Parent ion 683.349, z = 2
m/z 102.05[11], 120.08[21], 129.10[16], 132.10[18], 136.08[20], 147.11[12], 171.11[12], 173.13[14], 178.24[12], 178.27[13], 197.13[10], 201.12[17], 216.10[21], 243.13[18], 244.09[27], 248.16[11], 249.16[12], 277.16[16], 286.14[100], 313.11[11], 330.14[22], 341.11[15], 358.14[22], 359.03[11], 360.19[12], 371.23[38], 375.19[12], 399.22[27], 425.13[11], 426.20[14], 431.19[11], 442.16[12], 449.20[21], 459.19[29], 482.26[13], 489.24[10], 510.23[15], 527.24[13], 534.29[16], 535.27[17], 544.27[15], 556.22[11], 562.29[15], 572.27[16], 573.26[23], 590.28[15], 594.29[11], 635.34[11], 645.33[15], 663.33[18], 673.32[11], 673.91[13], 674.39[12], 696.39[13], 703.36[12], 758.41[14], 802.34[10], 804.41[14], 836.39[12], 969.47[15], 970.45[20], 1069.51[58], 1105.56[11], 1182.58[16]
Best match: LGDIYTLTNNEL
Certainty: secure
Mods: none
Intensity explained: 49%
Backbone bonds with an ion: 9 of 11
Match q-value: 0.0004
Measured neutral mass: 1364.683 Da
Residues the ladder does not order: L1-G2, T8-N9
Ions assigned:
b3 286.14
a4 371.23
int(TNNE) 459.19
b4 399.22
y5-NH3 573.26
int(NNE) 358.14
int(TNN) 330.14
int(GDIY) 449.20
Y immonium 136.08
y1 132.10
y2-H2O 243.13
b6 663.33
a5 534.29
y5-H2O 572.27
b5 562.29
y5 590.28
b5-H2O 544.27
b6-H2O 645.33
b7-H2O 758.41
y7 804.41
b2 171.11
y6 703.36
y3 375.19
b10 1105.56
E immonium 102.05
a6 635.34

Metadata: The peptides result from digestion with trypsin. Fragmentation type: HCD.